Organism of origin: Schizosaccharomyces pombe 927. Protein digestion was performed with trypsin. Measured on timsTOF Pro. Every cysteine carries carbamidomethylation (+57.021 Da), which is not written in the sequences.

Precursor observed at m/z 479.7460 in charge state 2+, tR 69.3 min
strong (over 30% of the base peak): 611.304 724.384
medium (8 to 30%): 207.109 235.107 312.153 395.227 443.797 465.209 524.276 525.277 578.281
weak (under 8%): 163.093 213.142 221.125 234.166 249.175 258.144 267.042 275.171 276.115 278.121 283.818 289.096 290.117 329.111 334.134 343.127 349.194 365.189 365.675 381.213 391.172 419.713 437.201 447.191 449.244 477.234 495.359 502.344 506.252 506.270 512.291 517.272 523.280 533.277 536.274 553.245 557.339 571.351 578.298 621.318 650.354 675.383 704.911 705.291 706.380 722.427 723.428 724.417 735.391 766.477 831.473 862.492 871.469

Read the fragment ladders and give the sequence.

From precursor m/z 479.7460 and charge 2+, the neutral mass comes to 957.477 Da.

We read the y series from the C-terminus, starting from water plus a proton (19.018):
y(n) 395.227: +376.209 = a stretch of undetermined residues
y(n) 524.276: +129.049 = E
y(n) 611.304: +87.028 = S
y(n) 724.384: +113.080 = L/I
y(n) 871.469: +147.085 = F
Remainder from the last y ion to MH+: 87.02 = S

These steps get as far as SFLSE(376.209 Da), leaving the gaps open. Each L may be isoleucine.

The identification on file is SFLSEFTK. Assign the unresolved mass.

FTK accounts for the 376.209 gap (calc. 376.211).
Calculated mass 957.481 Da; observed 957.477 Da.

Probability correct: 0.99
Assigned peaks:
* 724.384 = y6
* 611.304 = y5
* 395.227 = y3
* 524.276 = y4
* 207.109 = a2
* 235.107 = b2
* 706.380 = y6-H2O
* 477.234 = internal-FLSE
* 506.252 = y4-H2O
* 871.469 = y7